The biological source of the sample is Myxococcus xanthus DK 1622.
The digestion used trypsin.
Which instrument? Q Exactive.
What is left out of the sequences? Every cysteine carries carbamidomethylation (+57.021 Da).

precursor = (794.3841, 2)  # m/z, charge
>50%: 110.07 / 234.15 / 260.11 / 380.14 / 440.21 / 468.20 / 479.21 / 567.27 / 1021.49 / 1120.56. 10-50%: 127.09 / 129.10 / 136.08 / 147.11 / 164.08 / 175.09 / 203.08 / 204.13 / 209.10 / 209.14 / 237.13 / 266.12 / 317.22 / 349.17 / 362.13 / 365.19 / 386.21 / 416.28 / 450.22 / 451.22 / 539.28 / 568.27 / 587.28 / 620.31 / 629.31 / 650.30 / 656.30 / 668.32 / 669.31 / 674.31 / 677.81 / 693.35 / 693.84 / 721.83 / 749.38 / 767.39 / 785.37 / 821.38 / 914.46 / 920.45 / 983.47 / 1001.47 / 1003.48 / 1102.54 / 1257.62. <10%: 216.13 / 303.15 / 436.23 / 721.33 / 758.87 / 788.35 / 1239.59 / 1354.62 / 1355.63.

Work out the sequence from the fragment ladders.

The precursor has m/z 794.3841 and charge 2+, which gives a neutral mass of 1586.754 Da.

y ladder (C-terminus first), start = water + proton (19.018):
y1 147.11: +128.09 = K
y2 234.15: +87.04 = S
y3 349.17: +115.02 = D
y4 450.22: +101.05 = T
y5 587.28: +137.06 = H
y6 674.31: +87.03 = S
y7 821.38: +147.07 = F
y8 920.45: +99.07 = V
y9 1021.49: +101.04 = T
y10 1120.56: +99.07 = V
y11 1257.62: +137.06 = H
MH+ minus the last y ion: 330.14 = unidentified residues

b series from the N-terminal end, starting value H+ (1.007):
b2 203.08: +202.07 = tentatively A + M, or D + S, order unknown
b3 260.11: +57.03 = G
b5 468.20: +208.09 = tentatively A + H, order unknown
b6 567.27: +99.07 = V
b7 668.32: +101.05 = T
b8 767.39: +99.07 = V
b9 914.46: +147.07 = F
b10 1001.47: +87.01 = S
b12 1239.59: +238.12 = tentatively H + T, order unknown
b13 1354.62: +115.03 = D
Beyond the last b ion, up to the whole peptide (MH+, less water): 215.13 = tentatively K + S, order unknown

The complement of y 1257.62 lies 71.04 from b 260.11: A

What the steps support is {202.07}GAHVTVFSHTDSK; they leave the rest open.

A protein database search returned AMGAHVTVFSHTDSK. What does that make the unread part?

Gap 202.07 -> AM (202.078)
Its calculated mass is 1586.751 Da, and the precursor gives 1586.754.

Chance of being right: 0.99
Fragment ions: 147.11 y1, 234.15 y2, 349.17 y3, 450.22 y4, 587.28 y5, 674.31 y6, 821.38 y7, 920.45 y8, 1021.49 y9, 1120.56 y10, 1257.62 y11, 629.31 y11++, 693.35 y13++, 758.87 y14++, 203.08 b2, 260.11 b3, 468.20 b5, 567.27 b6, 668.32 b7, 767.39 b8, 914.46 b9, 1001.47 b10, 1239.59 b12, 620.31 b12++, 1354.62 b13, 677.81 b13++, 721.33 b14++, 129.10 y1-H2O, 216.13 y2-H2O, 656.30 y6-H2O, 1003.48 y9-H2O, 1102.54 y10-H2O, 650.30 b7-H2O, 749.38 b8-H2O, 983.47 b10-H2O, 175.09 a2, 440.21 a5, 539.28 a6, 785.37 precursor-H2O++, 209.10 internal AH, 209.14 internal HV-CO, 237.13 internal HV, 266.12 internal GAH, 365.19 internal GAHV, 110.07 imm. H, 721.83 b14++ isotope, 1355.63 b13 isotope